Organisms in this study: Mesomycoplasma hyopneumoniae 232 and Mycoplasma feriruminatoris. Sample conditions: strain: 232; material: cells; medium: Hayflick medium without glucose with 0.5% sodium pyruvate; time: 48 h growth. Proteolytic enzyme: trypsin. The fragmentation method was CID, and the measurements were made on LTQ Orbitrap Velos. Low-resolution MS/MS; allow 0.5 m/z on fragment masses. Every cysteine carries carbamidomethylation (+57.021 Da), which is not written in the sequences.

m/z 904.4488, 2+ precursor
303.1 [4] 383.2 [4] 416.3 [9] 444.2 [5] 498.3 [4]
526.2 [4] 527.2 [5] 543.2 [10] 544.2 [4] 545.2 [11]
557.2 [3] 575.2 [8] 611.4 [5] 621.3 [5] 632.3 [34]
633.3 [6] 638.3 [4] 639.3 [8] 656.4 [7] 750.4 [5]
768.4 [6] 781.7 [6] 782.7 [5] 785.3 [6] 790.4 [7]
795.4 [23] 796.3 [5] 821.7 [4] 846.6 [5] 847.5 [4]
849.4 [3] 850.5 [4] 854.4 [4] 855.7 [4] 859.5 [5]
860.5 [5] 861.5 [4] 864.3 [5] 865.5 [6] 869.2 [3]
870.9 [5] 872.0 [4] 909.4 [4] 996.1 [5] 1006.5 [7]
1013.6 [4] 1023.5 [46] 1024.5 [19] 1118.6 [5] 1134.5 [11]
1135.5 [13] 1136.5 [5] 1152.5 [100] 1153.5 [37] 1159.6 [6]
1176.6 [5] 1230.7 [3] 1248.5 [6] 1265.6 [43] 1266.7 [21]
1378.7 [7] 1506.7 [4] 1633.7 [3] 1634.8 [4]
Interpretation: VESNLIENNYSELQR 99%
Molecular formula: C76H122N22O29
Calculated monoisotopic mass: 1806.8748 Da
From protein: RAP domain-containing protein (mhp067, Q601Y4)
Location: 422-436
Taxon: Mesomycoplasma hyopneumoniae
Observed mass: 1806.883 Da
Stretches of unproven order: V1-E2, S3-N4
Matched peaks: 303.1 [y2], 416.3 [y3], 526.2 [b5-NH3], 527.2 [y4-H2O], 543.2 [b5], 544.2 [b5 iso1], 545.2 [y4], 632.3 [y5], 638.3 [b6-H2O], 639.3 [b6-NH3], 656.4 [b6], 768.4 [b7-NH3], 785.3 [b7], 790.4 [y13++], 795.4 [y6], 796.3 [y6 iso1], 909.4 [y7], 1013.6 [b9], 1023.5 [y8], 1024.5 [y8 iso1], 1134.5 [y9-H2O], 1135.5 [y9-NH3], 1136.5 [y9-NH3 iso1], 1152.5 [y9], 1153.5 [y9 iso1], 1159.6 [b10-NH3], 1176.6 [b10], 1248.5 [y10-NH3], 1265.6 [y10], 1266.7 [y10 iso1], 1378.7 [y11], 1633.7 [b14]